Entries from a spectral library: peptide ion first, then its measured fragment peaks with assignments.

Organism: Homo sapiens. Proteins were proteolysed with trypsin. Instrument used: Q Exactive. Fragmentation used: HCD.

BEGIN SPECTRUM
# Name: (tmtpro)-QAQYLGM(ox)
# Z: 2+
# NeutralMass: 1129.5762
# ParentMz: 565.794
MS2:
mass=101.071;height=8 [imm(Q)]
mass=102.055;height=4 [y1-CH4SO+]
mass=110.071;height=7
mass=113.071;height=3
mass=119.049;height=3
mass=120.081;height=11
mass=124.039;height=10
mass=136.075;height=64 [imm(Y)]
mass=149.026;height=7
mass=159.076;height=91 [y2-CH4SO+]
mass=166.053;height=64 [y1+]
mass=188.037;height=7
mass=200.102;height=5 [int. AQ]
mass=205.064;height=4 [y2-H2O+]
mass=217.139;height=5
mass=223.074;height=68 [y2+]
mass=230.170;height=6
mass=249.159;height=5
mass=252.658;height=6
mass=261.171;height=7
mass=305.213;height=10 [whole tag]
mass=322.240;height=3
mass=336.158;height=6 [y3+]
mass=405.277;height=11 [a1+]
mass=433.272;height=64 [b1+]
mass=451.318;height=4
mass=476.314;height=7 [a2+]
mass=487.282;height=3 [b2-NH3+]
mass=503.305;height=3
mass=504.309;height=49 [b2+]
mass=521.335;height=15
mass=604.372;height=20 [a3+]
mass=631.363;height=5
mass=632.367;height=100 [b3+]
mass=664.246;height=3
mass=750.406;height=3
mass=751.445;height=3
mass=767.435;height=20 [a4+]
mass=795.430;height=33 [b4+]
mass=908.513;height=3 [b5+]
END SPECTRUM
Estimated confidence: 99%

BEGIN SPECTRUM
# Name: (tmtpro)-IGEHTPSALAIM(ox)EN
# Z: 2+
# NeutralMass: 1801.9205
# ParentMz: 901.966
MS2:
mass=110.071;height=23 [imm(H)]
mass=180.101;height=33
mass=185.091;height=15 [int. PS]
mass=238.118;height=25 [int. PSA-H2O]
mass=244.091;height=17 [y2-H2O+]
mass=249.089;height=21 [int. M(ox)E-CO]
mass=256.128;height=39 [int. PSA]
mass=261.126;height=17 [int. IM(ox)]
mass=277.084;height=44 [int. M(ox)E]
mass=341.217;height=18
mass=345.139;height=15 [y3-CH4SO+]
mass=369.212;height=23 [int. PSAL]
mass=371.213;height=42
mass=398.734;height=15
mass=399.723;height=20
mass=409.137;height=28 [y3+]
mass=418.297;height=35 [b1+]
mass=421.737;height=92
mass=440.249;height=24 [int. PSALA]
mass=448.250;height=17
mass=504.774;height=37 [b7-H2O++]
mass=513.779;height=42 [b7++]
mass=526.295;height=17
mass=531.287;height=24
mass=535.299;height=16
mass=540.292;height=84 [b8-H2O++]
mass=549.297;height=83 [b8++]
mass=582.837;height=15
mass=591.842;height=24
mass=596.834;height=27 [b9-H2O++]
mass=604.361;height=69 [b3+]
mass=605.839;height=73 [b9++]
mass=632.352;height=21 [b10-H2O++]
mass=641.358;height=53 [b10++]
mass=713.424;height=28 [a4+]
mass=741.419;height=77 [b4+]
mass=798.434;height=26
mass=814.472;height=25 [a5+]
mass=824.456;height=17 [b5-H2O+]
mass=842.466;height=100 [b5+]
END SPECTRUM
Estimated confidence: 99%

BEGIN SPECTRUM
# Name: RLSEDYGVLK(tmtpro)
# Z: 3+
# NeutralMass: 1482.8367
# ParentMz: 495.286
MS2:
mass=110.072;height=4
mass=112.087;height=3 [imm(R-NH3)]
mass=136.076;height=51 [imm(Y)]
mass=157.108;height=3
mass=185.165;height=3
mass=225.171;height=7
mass=230.170;height=8
mass=233.180;height=4
mass=253.166;height=3 [b2-NH3+]
mass=287.135;height=3
mass=305.214;height=8 [whole tag]
mass=323.225;height=3
mass=384.188;height=3
mass=388.288;height=3
mass=450.317;height=5
mass=451.320;height=100 [y1+]
mass=458.272;height=3 [a4+]
mass=469.240;height=4 [b4-NH3+]
mass=486.267;height=9 [b4+]
mass=493.294;height=4
mass=503.294;height=3
mass=512.282;height=3
mass=529.309;height=9
mass=563.401;height=3
mass=564.404;height=47 [y2+]
mass=583.283;height=6 [b5-H2O+]
mass=584.267;height=14 [b5-NH3+]
mass=601.294;height=80 [b5+]
mass=606.378;height=4
mass=736.363;height=3 [a6+]
mass=764.357;height=9 [b6+]
mass=776.359;height=3
mass=777.392;height=3
mass=793.384;height=30 [a7+]
mass=803.368;height=3 [b7-H2O+]
mass=804.352;height=5 [b7-NH3+]
mass=821.378;height=72 [b7+]
mass=875.426;height=5
mass=892.452;height=43 [a8+]
mass=920.447;height=8 [b8+]
END SPECTRUM
Estimated confidence: 99%

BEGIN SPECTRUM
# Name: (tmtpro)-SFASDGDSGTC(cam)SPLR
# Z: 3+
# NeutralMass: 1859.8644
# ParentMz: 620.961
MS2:
mass=101.071;height=18
mass=102.055;height=22
mass=110.071;height=77
mass=115.087;height=19
mass=120.081;height=45 [imm(F)]
mass=136.062;height=19
mass=136.075;height=53
mass=152.056;height=22
mass=157.060;height=19
mass=158.092;height=21 [y1-NH3+]
mass=175.119;height=100 [y1+]
mass=203.066;height=21 [int. SD]
mass=226.118;height=17
mass=230.170;height=34
mass=233.180;height=21
mass=246.156;height=48
mass=249.098;height=28
mass=305.214;height=51 [whole tag]
mass=323.224;height=26
mass=368.229;height=31 [y3-NH3+]
mass=385.255;height=32 [y3+]
mass=392.246;height=68 [b1+]
mass=418.298;height=22
mass=426.288;height=21
mass=451.319;height=70
mass=452.267;height=26
mass=467.224;height=26
mass=472.287;height=37 [y4+]
mass=482.308;height=29
mass=511.319;height=23 [a2+]
mass=539.314;height=87 [b2+]
mass=547.340;height=44
mass=580.361;height=21
mass=582.356;height=17 [a3+]
mass=610.351;height=66 [b3+]
mass=632.317;height=44 [y5+]
mass=733.364;height=18 [y6+]
mass=790.386;height=46 [y7+]
mass=877.419;height=34 [y8+]
mass=1085.573;height=19
END SPECTRUM
Estimated confidence: 99%

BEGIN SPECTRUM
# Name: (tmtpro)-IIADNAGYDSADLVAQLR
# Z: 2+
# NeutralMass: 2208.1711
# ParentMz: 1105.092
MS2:
mass=110.071;height=6
mass=136.075;height=7 [imm(Y)]
mass=158.092;height=9 [y1-NH3+]
mass=175.118;height=38 [y1+]
mass=185.164;height=6 [int. LV-CO]
mass=200.102;height=6 [int. AQ]
mass=213.159;height=6 [int. LV]
mass=230.170;height=18
mass=233.180;height=5
mass=271.176;height=8 [y2-NH3+]
mass=274.103;height=5 [int. DSA]
mass=288.202;height=7 [y2+]
mass=305.213;height=38 [whole tag]
mass=390.302;height=52 [a1+]
mass=416.262;height=6 [y3+]
mass=418.297;height=89 [b1+]
mass=487.297;height=13 [y4+]
mass=531.381;height=33 [b2+]
mass=586.365;height=7 [y5+]
mass=602.418;height=13 [b3+]
mass=699.449;height=100 [y6+]
mass=717.444;height=21 [b4+]
mass=814.475;height=8 [y7+]
mass=831.487;height=13 [b5+]
mass=885.514;height=6 [y8+]
mass=902.524;height=7 [b6+]
mass=959.545;height=9 [b7+]
mass=972.545;height=75 [y9+]
mass=1087.572;height=6 [y10+]
mass=1307.657;height=13 [y12+]
mass=1378.694;height=8 [y13+]
mass=1475.711;height=7 [y14-NH3+]
mass=1492.736;height=36 [y14+]
mass=1607.763;height=6 [y15+]
mass=1678.801;height=10 [y16+]
mass=1791.888;height=12 [y17+]
mass=2037.039;height=5
mass=2049.044;height=9
mass=2053.053;height=11
mass=2054.058;height=17
END SPECTRUM
Estimated confidence: 99%